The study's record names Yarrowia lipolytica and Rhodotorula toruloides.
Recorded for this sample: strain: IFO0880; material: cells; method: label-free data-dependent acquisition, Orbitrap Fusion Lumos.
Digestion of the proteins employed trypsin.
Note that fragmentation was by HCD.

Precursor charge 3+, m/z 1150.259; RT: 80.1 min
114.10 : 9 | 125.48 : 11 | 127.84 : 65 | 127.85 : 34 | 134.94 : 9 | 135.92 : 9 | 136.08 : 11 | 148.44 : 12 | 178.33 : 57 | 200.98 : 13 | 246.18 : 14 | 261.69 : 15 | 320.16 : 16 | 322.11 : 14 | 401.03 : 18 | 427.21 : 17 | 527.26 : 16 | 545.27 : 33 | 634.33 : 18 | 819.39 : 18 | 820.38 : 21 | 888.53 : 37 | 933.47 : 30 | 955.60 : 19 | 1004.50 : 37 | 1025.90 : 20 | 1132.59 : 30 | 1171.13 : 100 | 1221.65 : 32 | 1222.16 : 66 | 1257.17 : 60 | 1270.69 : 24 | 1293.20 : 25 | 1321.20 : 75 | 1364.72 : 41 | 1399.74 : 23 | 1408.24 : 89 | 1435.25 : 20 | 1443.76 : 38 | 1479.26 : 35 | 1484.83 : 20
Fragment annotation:
ion	m/z
y21^2	1171.13
y27^2	1408.24
y25^2	1321.20
y22^2 M+1	1222.16
y23^2	1257.17
y26^2	1364.72
y28^2	1443.76
y29^2	1479.26
b6-18	545.27
y22^2	1221.65
y11	1270.69
y27-17^2	1399.74
y13	1484.83
y28-17^2	1435.25
y8	955.60
b7	634.33
b3	320.16
y2	246.18
Assignment: AFTTAAASSGAATPTIDESTLLTEADLERPTLVK 0.90
Matched intensity: 58% | Backbone bonds with an ion: 13 of 33 | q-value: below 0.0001 | Measured neutral mass: 3447.755 Da | Specificity: one end was not made by the enzyme | Order not shown by the fragments: A1-T3, T4-A5, G10-A11, P14-L21, L22-T23, E24-D26, L27-L32, V33-K34